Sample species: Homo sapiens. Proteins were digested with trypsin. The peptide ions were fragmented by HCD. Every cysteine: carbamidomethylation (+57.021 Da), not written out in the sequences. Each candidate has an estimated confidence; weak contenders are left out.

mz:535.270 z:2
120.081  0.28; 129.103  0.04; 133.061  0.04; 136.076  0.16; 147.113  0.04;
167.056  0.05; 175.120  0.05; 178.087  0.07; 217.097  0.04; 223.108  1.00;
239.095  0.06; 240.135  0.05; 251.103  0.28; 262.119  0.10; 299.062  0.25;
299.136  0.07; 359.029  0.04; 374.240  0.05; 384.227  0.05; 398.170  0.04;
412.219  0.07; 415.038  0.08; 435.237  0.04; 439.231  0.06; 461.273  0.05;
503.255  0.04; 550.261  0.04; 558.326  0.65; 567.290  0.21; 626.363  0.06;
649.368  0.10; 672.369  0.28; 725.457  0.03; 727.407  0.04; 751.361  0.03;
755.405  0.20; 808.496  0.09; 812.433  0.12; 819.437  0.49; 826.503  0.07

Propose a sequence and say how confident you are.
SYFNPSNIK
Certainty: 99%

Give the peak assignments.
a(2) 223.108, y(5) 558.326, y(7) 819.437, y(6) 672.369, b(2) 251.103, F immonium 120.081, Y immonium 136.076, int. FN 262.119, int. PSNI 412.219, int. NPS 299.136, y(3) 374.240, y(4) 461.273, b(3) 398.170, y(1) 147.113, y(1)-H2O 129.103

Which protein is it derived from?
1-phosphatidylinositol 4,5-bisphosphate phosphodiesterase zeta-1 (PLCZ1, Q86YW0), residues 469 to 477.

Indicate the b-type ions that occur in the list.
b2 and b3.

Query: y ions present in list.
y1, y3, y4, y5, y6 and y7.

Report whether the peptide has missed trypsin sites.
Zero.